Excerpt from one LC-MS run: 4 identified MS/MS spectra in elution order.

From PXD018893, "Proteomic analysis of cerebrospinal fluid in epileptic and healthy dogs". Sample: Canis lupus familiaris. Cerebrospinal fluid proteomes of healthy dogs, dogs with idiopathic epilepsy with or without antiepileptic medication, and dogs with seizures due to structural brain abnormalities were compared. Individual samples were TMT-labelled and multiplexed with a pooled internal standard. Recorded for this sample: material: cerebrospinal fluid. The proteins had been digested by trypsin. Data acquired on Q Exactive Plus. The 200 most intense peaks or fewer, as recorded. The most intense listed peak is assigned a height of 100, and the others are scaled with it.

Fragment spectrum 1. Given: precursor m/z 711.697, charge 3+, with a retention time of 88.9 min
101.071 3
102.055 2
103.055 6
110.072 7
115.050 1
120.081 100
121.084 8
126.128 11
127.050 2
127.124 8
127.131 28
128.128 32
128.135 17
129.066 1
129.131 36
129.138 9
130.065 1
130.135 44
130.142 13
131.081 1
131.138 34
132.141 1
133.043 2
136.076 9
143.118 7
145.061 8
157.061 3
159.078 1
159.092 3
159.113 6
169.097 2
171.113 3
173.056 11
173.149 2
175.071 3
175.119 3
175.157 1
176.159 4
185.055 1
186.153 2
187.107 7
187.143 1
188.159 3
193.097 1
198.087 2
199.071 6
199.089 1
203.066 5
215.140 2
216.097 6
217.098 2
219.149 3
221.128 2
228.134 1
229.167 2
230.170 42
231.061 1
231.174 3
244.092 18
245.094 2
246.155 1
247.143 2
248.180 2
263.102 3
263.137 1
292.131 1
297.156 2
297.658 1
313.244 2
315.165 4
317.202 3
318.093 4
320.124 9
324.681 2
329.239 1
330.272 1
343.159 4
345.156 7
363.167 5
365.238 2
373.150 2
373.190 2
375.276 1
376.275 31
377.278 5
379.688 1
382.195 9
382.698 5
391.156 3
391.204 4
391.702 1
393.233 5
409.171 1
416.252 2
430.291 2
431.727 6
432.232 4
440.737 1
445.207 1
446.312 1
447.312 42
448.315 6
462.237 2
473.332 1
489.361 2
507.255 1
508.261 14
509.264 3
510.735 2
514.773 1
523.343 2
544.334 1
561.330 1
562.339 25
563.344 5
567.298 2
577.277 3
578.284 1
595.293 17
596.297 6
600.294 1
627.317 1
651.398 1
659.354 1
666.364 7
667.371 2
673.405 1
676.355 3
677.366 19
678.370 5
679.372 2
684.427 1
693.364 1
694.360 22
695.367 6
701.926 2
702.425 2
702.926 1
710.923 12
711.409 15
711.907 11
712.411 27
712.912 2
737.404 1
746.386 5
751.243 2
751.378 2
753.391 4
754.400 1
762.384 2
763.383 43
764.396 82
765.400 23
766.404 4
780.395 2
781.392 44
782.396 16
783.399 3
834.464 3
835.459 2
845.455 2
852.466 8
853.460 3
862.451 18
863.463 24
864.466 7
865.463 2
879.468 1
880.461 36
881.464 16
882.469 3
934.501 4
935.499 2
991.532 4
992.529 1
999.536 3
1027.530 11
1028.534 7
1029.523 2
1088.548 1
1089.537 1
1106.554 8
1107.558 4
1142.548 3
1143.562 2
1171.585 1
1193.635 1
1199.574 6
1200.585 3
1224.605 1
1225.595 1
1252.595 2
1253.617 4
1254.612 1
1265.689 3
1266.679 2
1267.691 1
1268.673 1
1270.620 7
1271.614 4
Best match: (tmt)-YDSVSVFN(deam)GAVSDDAK(tmt) [99%]
Neutral mass: 2132.069 Da
Peak identities: 376.275 -> y1 | 447.312 -> y2 | 562.339 -> y3 | 677.366 -> y4 | 764.396 -> y5 | 863.463 -> y6 | 934.501 -> y7 | 991.532 -> y8 | 1106.554 -> y9 | 1253.617 -> y10 | 627.317 -> y10++ | 393.233 -> b1 | 508.261 -> b2 | 595.293 -> b3 | 694.360 -> b4 | 781.392 -> b5 | 880.461 -> b6 | 1027.530 -> b7 | 1142.548 -> b8 | 1199.574 -> b9 | 1270.620 -> b10 | 430.291 -> y2-NH3 | 544.334 -> y3-H2O | 659.354 -> y4-H2O | 746.386 -> y5-H2O | 845.455 -> y6-H2O | 1088.548 -> y9-H2O | 577.277 -> b3-H2O | 676.355 -> b4-H2O | 763.383 -> b5-H2O | 862.451 -> b6-H2O | 1252.595 -> b10-H2O | 365.238 -> a1 | 567.298 -> a3 | 666.364 -> a4 | 852.466 -> a6 | 999.536 -> a7 | 1171.585 -> a9 | 101.071 -> internal GA-CO | 129.066 -> internal GA | 143.118 -> internal AV-CO | 145.061 -> internal N(deam)G-CO | 159.113 -> internal SV-CO | 169.097 -> internal SV-H2O | 171.113 -> internal AV | 173.056 -> internal N(deam)G | 175.071 -> internal DS-CO | 185.055 -> internal DS-H2O | 187.107 -> internal SV | 203.066 -> internal DS | 219.149 -> internal VF-CO | 228.134 -> internal GAV | 231.061 -> internal DD | 244.092 -> internal N(deam)GA | 247.143 -> internal VF | 263.102 -> internal FN(deam) | 315.165 -> internal GAVS | 318.093 -> internal SDD | 320.124 -> internal FN(deam)G | 343.159 -> internal N(deam)GAV | 120.081 -> F immonium | 136.076 -> Y immonium | 230.170 -> cleaved tag | 126.128 -> reporter ion | 127.124 -> reporter ion | 127.131 -> reporter ion | 128.128 -> reporter ion | 128.135 -> reporter ion | 129.131 -> reporter ion | 129.138 -> reporter ion | 130.135 -> reporter ion | 130.142 -> reporter ion | 131.138 -> reporter ion | 121.084 -> F immonium 13C | 132.141 -> reporter ion 13C | 231.174 -> cleaved tag 13C | 245.094 -> internal N(deam)GA 13C | 377.278 -> y1 13C | 448.315 -> y2 13C | 509.264 -> b2 13C | 563.344 -> y3 13C | 578.284 -> b3-H2O 13C | 596.297 -> b3 13C | 667.371 -> a4 13C | 678.370 -> y4 13C | 679.372 -> y4 13C2 | 695.367 -> b4 13C | 765.400 -> y5 13C | 766.404 -> y5 13C2 | 782.396 -> b5 13C | 783.399 -> b5 13C2 | 864.466 -> y6 13C | 865.463 -> y6 13C2 | 881.464 -> b6 13C | 882.469 -> b6 13C2 | 935.499 -> y7 13C | 992.529 -> y8 13C | 1028.534 -> b7 13C | 1107.558 -> y9 13C | 1143.562 -> b8 13C | 1200.585 -> b9 13C | 1254.612 -> y10 13C | 1271.614 -> b10 13C

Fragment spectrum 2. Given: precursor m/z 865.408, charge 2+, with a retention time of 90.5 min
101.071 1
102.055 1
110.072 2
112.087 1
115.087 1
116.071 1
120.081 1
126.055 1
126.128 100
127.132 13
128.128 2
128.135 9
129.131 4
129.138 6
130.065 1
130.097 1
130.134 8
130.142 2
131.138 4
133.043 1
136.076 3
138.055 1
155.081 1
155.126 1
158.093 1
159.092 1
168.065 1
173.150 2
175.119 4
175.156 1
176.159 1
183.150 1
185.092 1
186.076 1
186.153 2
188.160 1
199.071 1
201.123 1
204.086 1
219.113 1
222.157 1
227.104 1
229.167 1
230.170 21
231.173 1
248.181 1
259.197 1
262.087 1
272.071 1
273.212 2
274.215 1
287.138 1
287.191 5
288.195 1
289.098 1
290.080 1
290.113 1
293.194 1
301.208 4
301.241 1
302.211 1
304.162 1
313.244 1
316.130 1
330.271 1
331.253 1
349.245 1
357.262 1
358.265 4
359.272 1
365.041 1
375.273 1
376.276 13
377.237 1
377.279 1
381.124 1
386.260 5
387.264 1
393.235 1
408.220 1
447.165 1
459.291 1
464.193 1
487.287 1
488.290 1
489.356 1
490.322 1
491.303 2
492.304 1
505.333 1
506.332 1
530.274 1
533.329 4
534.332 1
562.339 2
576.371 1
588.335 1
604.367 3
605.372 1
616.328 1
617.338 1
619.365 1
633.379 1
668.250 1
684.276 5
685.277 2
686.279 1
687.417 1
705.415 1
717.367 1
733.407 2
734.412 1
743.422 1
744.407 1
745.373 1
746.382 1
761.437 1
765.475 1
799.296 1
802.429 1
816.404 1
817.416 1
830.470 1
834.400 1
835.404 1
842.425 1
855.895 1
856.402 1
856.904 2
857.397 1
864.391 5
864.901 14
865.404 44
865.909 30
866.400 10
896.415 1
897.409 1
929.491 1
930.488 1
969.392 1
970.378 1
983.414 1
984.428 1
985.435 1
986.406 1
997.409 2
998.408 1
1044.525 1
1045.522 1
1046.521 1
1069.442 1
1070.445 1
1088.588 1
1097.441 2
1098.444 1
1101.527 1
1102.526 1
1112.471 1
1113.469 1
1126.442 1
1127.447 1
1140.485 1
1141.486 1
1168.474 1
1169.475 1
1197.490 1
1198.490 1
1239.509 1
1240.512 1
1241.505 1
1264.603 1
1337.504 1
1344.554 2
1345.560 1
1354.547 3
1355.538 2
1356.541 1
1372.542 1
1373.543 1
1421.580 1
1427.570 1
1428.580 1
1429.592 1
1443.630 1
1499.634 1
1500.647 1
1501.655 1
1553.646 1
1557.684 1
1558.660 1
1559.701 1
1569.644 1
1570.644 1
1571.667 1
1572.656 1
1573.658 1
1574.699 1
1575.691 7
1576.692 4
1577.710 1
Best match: (tmt)-AWEEALDGYC(cam)ER via the M+2 peak [90%]
Neutral mass: 1728.801 Da (M+2 peak)
Peak identities: 175.119 -> y1 | 304.162 -> y2 | 464.193 -> y3 | 684.276 -> y5 | 799.296 -> y6 | 983.414 -> y8 | 1112.471 -> y9 | 1241.505 -> y10 | 1427.570 -> y11 | 301.208 -> b1 | 487.287 -> b2 | 616.328 -> b3 | 745.373 -> b4 | 816.404 -> b5 | 929.491 -> b6 | 1044.525 -> b7 | 1101.527 -> b8 | 1264.603 -> b9 | 158.093 -> y1-NH3 | 287.138 -> y2-NH3 | 447.165 -> y3-NH3 | 273.212 -> a1 | 459.291 -> a2 | 588.335 -> a3 | 855.895 -> precursor-NH3++ | 102.055 -> E immonium | 112.087 -> R-NH3 immonium | 133.043 -> C(cam) immonium | 136.076 -> Y immonium | 159.092 -> W immonium | 230.170 -> cleaved tag | 126.128 -> reporter ion | 127.132 -> reporter ion | 128.128 -> reporter ion | 128.135 -> reporter ion | 129.131 -> reporter ion | 129.138 -> reporter ion | 130.134 -> reporter ion | 130.142 -> reporter ion | 131.138 -> reporter ion | 231.173 -> cleaved tag 13C | 274.215 -> a1 13C | 302.211 -> b1 13C | 488.290 -> b2 13C | 685.277 -> y5 13C | 686.279 -> y5 13C2 | 746.382 -> b4 13C | 856.402 -> precursor-NH3++ 13C | 856.904 -> precursor-NH3++ 13C2 | 930.488 -> b6 13C | 1045.522 -> b7 13C | 1046.521 -> b7 13C2 | 1102.526 -> b8 13C | 1113.469 -> y9 13C | 1428.580 -> y11 13C | 1429.592 -> y11 13C2

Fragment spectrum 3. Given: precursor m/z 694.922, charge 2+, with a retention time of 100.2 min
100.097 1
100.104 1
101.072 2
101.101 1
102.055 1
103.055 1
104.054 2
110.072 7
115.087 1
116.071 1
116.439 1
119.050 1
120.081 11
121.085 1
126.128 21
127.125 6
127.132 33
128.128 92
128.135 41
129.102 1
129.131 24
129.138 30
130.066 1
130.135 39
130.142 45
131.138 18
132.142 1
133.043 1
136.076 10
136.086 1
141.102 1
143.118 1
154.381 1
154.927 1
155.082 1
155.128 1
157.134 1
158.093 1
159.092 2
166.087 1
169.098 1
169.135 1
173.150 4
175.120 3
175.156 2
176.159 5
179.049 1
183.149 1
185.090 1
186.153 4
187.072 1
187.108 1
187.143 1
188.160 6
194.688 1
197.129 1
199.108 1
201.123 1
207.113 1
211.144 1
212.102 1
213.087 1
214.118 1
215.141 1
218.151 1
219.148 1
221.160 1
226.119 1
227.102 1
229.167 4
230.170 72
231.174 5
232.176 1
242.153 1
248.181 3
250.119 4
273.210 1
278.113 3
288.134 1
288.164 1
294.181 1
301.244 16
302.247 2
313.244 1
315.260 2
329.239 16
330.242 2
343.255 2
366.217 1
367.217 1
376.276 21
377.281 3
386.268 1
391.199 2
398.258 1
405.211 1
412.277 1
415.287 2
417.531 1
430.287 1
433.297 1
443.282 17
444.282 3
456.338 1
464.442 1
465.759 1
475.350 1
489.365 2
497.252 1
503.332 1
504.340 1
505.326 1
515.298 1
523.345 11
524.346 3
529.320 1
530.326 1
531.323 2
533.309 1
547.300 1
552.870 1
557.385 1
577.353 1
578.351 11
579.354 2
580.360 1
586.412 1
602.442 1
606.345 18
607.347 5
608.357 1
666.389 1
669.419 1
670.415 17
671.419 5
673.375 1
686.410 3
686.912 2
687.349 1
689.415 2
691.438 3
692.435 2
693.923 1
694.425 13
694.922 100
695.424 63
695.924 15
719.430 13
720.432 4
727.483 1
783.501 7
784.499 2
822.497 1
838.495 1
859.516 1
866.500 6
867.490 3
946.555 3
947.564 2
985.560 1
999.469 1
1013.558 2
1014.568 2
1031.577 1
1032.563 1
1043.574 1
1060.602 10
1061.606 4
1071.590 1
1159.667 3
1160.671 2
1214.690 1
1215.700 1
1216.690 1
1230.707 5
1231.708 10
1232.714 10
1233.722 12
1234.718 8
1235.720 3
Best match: (tmt)-VNYIFFK(tmt) [99%]
Neutral mass: 1387.829 Da
Peak identities: 376.276 -> y1 | 523.345 -> y2 | 670.415 -> y3 | 783.501 -> y4 | 946.555 -> y5 | 1060.602 -> y6 | 329.239 -> b1 | 443.282 -> b2 | 606.345 -> b3 | 719.430 -> b4 | 866.500 -> b5 | 1013.558 -> b6 | 1043.574 -> y6-NH3 | 301.244 -> a1 | 415.287 -> a2 | 578.351 -> a3 | 691.438 -> a4 | 686.410 -> precursor-NH3++ | 694.922 -> precursor++ | 250.119 -> internal NY-CO | 278.113 -> internal NY | 391.199 -> internal NYI | 120.081 -> F immonium | 136.076 -> Y immonium | 230.170 -> cleaved tag | 126.128 -> reporter ion | 127.125 -> reporter ion | 127.132 -> reporter ion | 128.128 -> reporter ion | 128.135 -> reporter ion | 129.131 -> reporter ion | 129.138 -> reporter ion | 130.135 -> reporter ion | 130.142 -> reporter ion | 131.138 -> reporter ion | 121.085 -> F immonium 13C | 132.142 -> reporter ion 13C | 231.174 -> cleaved tag 13C | 232.176 -> cleaved tag 13C2 | 302.247 -> a1 13C | 330.242 -> b1 13C | 377.281 -> y1 13C | 444.282 -> b2 13C | 524.346 -> y2 13C | 579.354 -> a3 13C | 580.360 -> a3 13C2 | 607.347 -> b3 13C | 671.419 -> y3 13C | 686.912 -> precursor-NH3++ 13C | 695.424 -> precursor++ 13C | 695.924 -> precursor++ 13C2 | 720.432 -> b4 13C | 784.499 -> y4 13C | 947.564 -> y5 13C | 1014.568 -> b6 13C | 1061.606 -> y6 13C

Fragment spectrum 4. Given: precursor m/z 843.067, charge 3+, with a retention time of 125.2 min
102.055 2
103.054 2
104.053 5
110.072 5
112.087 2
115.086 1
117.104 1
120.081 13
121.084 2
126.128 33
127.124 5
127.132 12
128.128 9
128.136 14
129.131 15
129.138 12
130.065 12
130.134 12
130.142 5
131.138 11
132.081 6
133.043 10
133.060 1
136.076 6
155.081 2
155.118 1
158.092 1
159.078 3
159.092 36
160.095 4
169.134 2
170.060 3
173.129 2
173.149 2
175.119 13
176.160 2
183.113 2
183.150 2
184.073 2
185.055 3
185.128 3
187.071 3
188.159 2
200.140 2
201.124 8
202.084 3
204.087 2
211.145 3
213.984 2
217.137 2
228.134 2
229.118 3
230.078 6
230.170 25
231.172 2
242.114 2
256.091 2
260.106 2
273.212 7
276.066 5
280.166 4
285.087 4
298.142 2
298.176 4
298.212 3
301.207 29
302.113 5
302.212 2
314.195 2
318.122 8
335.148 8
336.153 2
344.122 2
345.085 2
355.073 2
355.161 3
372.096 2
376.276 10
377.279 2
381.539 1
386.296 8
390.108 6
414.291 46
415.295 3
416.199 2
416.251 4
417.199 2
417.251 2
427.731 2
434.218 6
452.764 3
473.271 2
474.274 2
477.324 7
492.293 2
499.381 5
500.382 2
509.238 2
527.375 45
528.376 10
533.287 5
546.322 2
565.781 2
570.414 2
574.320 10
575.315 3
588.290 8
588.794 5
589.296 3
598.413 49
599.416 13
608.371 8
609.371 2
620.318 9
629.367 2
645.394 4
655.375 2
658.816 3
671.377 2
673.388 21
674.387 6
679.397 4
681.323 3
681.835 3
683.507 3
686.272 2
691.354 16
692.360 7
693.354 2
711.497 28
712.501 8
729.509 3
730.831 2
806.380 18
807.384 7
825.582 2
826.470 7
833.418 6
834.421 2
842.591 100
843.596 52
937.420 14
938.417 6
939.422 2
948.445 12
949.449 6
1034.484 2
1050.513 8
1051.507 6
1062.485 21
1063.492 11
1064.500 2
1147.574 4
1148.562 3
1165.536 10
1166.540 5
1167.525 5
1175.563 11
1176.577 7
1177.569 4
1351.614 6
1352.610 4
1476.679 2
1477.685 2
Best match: (tmt)-WGTVC(cam)DNLWDLMDASVVC(cam)R via the M+1 peak [99%]
Neutral mass: 2526.179 Da (M+1 peak)
Peak identities: 175.119 -> y1 | 335.148 -> y2 | 434.218 -> y3 | 533.287 -> y4 | 620.318 -> y5 | 691.354 -> y6 | 806.380 -> y7 | 937.420 -> y8 | 1050.513 -> y9 | 1165.536 -> y10 | 1351.614 -> y11 | 416.251 -> b1 | 473.271 -> b2 | 574.320 -> b3 | 673.388 -> b4 | 833.418 -> b5 | 948.445 -> b6 | 1062.485 -> b7 | 1175.563 -> b8 | 1476.679 -> b10 | 158.092 -> y1-NH3 | 318.122 -> y2-NH3 | 655.375 -> b4-H2O | 546.322 -> a3 | 645.394 -> a4 | 1147.574 -> a8 | 390.108 -> internal C(cam)DN | 104.053 -> M immonium | 112.087 -> R-NH3 immonium | 133.043 -> C(cam) immonium | 159.092 -> W immonium | 230.170 -> cleaved tag | 126.128 -> reporter ion | 127.124 -> reporter ion | 127.132 -> reporter ion | 128.128 -> reporter ion | 128.136 -> reporter ion | 129.131 -> reporter ion | 129.138 -> reporter ion | 130.134 -> reporter ion | 130.142 -> reporter ion | 131.138 -> reporter ion | 160.095 -> W immonium 13C | 231.172 -> cleaved tag 13C | 336.153 -> y2 13C | 417.251 -> b1 13C | 674.387 -> b4 13C | 692.360 -> y6 13C | 807.384 -> y7 13C | 834.421 -> b5 13C | 938.417 -> y8 13C | 939.422 -> y8 13C2 | 949.449 -> b6 13C | 1051.507 -> y9 13C | 1063.492 -> b7 13C | 1064.500 -> b7 13C2 | 1166.540 -> y10 13C | 1352.610 -> y11 13C | 1477.685 -> b10 13C